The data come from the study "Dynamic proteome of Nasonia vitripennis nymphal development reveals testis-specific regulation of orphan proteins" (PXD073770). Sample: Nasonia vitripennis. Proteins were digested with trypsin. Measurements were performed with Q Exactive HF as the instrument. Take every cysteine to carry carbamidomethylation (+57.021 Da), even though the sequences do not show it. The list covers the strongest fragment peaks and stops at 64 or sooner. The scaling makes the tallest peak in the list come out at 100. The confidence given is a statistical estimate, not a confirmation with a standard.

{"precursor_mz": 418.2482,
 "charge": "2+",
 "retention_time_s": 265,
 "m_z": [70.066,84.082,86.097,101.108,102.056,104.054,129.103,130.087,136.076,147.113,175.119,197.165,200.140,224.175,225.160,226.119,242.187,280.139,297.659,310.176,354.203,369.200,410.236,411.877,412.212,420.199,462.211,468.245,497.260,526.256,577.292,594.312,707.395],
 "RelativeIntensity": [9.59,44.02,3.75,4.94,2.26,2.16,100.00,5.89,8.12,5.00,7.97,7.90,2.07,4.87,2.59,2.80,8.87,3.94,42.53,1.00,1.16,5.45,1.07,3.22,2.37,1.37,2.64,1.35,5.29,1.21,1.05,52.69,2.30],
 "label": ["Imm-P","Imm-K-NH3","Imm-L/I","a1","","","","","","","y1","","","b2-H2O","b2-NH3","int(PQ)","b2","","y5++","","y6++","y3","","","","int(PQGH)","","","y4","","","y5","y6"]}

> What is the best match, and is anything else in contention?
KLPQGHR
Confidence in the match: very high, 99%
Not ruled out: n/a

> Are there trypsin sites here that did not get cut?
Cleavage did not occur after K1; the total is 1.

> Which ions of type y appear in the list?
y1, y3, y4, y5 and y6.